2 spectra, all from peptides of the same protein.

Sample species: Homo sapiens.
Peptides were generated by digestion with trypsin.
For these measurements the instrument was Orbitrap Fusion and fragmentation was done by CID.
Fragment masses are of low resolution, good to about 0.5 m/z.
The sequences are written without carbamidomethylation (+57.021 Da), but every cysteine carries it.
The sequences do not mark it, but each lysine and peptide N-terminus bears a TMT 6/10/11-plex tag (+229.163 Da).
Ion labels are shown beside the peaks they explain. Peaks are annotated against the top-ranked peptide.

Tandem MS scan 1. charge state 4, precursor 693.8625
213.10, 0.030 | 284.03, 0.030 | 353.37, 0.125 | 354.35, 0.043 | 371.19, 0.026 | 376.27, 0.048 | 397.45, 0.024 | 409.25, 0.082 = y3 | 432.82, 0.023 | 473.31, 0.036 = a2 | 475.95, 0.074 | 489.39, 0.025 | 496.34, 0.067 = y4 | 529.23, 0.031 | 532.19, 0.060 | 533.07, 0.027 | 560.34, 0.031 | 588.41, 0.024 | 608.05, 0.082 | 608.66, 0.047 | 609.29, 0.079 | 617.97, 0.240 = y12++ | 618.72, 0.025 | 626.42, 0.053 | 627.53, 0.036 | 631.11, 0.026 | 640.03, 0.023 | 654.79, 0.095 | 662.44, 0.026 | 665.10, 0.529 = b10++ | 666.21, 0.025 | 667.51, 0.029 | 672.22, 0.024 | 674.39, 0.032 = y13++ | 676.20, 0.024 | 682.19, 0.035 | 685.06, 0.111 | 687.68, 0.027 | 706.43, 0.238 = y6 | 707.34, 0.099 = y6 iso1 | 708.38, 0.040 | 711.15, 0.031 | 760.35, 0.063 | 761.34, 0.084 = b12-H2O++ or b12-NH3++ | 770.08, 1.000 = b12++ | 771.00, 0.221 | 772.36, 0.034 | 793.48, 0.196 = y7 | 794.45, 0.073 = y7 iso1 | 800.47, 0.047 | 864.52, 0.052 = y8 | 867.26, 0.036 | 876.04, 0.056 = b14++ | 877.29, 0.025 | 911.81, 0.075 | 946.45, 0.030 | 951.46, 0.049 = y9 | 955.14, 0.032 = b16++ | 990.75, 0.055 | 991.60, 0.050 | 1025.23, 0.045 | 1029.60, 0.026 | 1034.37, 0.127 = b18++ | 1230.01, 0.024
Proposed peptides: {"RDFTNEAPPAPLPDASASPLSPHR": 0.99}

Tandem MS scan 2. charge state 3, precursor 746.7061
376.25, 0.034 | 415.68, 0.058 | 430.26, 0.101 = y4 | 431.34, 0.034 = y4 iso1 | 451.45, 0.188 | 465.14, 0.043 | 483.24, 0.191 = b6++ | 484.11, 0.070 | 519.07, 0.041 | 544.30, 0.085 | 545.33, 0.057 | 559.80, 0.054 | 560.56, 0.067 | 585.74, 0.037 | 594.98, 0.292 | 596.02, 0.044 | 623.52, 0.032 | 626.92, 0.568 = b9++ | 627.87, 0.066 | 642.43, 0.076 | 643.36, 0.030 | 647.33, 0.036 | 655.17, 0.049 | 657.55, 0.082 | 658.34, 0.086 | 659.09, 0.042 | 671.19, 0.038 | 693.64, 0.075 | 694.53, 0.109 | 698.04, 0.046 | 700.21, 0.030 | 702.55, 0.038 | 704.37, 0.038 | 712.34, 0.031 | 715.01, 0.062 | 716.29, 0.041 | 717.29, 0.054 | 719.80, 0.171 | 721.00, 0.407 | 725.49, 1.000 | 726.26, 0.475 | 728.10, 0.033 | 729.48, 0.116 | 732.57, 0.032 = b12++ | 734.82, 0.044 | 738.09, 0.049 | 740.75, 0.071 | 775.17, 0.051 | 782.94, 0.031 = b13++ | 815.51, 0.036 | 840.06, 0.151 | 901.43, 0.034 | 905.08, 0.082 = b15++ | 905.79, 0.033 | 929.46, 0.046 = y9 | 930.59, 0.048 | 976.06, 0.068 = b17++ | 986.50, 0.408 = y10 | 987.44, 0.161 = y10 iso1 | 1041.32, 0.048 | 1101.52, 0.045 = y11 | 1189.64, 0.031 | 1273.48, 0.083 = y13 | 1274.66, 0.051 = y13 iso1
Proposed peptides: {"RFGM[Oxidation]LDATDGPGTEDAALR": 0.99}

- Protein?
  Myosin phosphatase Rho-interacting protein (MPRIP, Q6WCQ1).

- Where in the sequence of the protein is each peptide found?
  RDFTNEAPPAPLPDASASPLSPHR (345-368), RFGMLDATDGPGTEDAALR (595-613).

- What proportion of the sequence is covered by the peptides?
  The peptides cover 43 of the 1025 residues, i.e. 4%.